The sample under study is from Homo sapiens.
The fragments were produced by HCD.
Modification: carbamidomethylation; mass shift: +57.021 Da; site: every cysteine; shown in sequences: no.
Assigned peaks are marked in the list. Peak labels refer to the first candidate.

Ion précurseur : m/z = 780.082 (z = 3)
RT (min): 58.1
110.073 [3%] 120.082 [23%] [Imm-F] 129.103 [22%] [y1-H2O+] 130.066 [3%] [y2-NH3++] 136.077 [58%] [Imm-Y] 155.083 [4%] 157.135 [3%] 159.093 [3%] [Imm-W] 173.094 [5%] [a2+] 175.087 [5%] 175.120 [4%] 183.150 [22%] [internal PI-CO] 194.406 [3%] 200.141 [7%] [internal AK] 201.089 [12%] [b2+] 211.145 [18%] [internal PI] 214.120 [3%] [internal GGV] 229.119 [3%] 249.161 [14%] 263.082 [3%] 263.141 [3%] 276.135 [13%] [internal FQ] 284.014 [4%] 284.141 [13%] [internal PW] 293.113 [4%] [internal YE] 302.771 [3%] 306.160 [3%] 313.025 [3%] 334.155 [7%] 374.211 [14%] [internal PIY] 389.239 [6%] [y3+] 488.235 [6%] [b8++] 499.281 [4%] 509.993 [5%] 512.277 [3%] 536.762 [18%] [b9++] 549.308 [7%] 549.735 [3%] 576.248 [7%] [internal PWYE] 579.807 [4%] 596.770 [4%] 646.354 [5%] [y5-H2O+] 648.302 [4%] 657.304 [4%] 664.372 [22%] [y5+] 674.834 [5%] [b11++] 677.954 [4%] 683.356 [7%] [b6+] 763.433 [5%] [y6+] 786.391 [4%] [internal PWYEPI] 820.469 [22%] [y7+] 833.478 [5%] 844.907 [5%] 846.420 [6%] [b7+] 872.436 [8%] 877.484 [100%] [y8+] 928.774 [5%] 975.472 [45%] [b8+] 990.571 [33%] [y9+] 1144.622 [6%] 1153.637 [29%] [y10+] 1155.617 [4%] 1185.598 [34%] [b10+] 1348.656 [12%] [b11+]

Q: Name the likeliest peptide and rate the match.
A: AEAKPWYEPIYLGGVFQLEK
Estimated confidence: firm, 99%

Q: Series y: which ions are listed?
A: y3, y5, y6, y7, y8, y9 and y10.

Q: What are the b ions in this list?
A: b2, b6, b7, b8, b9, b10 and b11.

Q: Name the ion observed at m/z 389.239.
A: The peak at m/z 389.239 belongs to y3+, i.e. the last 3 residues (LEK), charge 1+.